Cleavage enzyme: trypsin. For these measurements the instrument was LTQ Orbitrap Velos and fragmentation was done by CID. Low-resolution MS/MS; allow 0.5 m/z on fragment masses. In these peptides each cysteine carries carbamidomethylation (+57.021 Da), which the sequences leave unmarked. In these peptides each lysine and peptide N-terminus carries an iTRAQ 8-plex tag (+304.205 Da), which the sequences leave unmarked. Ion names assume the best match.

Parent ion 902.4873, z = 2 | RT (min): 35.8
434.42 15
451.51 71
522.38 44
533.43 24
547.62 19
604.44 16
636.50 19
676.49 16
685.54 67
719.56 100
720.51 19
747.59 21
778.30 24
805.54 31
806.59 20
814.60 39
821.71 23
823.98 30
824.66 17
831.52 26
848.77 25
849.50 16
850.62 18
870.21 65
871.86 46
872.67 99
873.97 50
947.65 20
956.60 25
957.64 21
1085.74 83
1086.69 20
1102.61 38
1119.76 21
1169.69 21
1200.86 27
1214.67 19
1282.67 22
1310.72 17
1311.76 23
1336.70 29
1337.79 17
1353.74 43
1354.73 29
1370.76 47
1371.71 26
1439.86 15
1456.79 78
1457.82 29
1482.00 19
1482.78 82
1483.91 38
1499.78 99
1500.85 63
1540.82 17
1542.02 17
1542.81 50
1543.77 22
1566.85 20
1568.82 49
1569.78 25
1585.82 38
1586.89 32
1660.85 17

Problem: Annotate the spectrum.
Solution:
434.42 b1
451.51 y1
522.38 y2
533.43 b2
604.44 b3
636.50 y3
719.56 b4
720.51 b4 isotope
747.59 y4-NH3
1085.74 y7
1086.69 y7 isotope
1200.86 y8
1282.67 b9
1336.70 b10-NH3
1337.79 b10-NH3 isotope
1353.74 b10
1354.73 b10 isotope
1370.76 y10
1371.71 y10 isotope

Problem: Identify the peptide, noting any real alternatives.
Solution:
- EVADSYAQNAK 99%

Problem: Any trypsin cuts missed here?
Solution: Missed sites: 0.

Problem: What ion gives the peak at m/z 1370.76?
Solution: m/z 1370.76 represents y10, namely the last 10 residues (VADSYAQNAK), charge 1+.